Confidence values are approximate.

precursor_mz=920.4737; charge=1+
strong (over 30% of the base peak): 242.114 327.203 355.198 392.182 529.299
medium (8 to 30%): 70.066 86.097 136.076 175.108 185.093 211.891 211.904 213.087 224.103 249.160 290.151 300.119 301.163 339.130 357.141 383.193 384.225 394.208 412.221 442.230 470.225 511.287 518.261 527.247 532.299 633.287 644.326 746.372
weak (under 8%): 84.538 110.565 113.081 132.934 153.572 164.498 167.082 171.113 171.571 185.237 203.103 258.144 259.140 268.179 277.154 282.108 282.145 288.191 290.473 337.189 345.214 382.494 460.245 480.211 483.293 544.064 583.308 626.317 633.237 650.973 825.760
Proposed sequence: YLDPSGLGV (99%)
Formula: C42H65N9O14 | Mass error: +1.4 ppm | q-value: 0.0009 | Protein match: Rab11 family-interacting protein 3 (RAB11FIP3, O75154) | Taxon: Homo sapiens | Precursor neutral mass: 919.466 Da | Order not shown by the fragments: Y1-L2, P4-S5, G8-V9
Matched peaks: y(2) 175.108 | y(3) 288.191 | y(4) 345.214 | y(6) 529.299 | y(7) 644.326 | b(2) 277.154 | b(3) 392.182 | b(6) 633.287 | b(7) 746.372 | y(4)-H2O 327.203 | y(6)-H2O 511.287 | y(7)-H2O 626.317 | a(2) 249.160 | int PSG-H2O 224.103 | int PSG 242.114 | int SGL 258.144 | int DPS-H2O 282.108 | int DPS 300.119 | int PSGL 355.198 | int DPSG 357.141 | int PSGLG 412.221 | imm(P) 70.066 | imm(L/I) 86.097 | imm(Y) 136.076

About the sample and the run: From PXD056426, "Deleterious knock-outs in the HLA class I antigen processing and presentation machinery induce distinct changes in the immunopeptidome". Organism of origin: Homo sapiens. Sample conditions: strain: HAP1; material: cultured cells; extract: HLA class I immunopeptides (W6/32 immunoprecipitation). The peptides under study were measured in the absence of a protease digestion step. MS2 spectra: HCD, acquired on Q Exactive HF.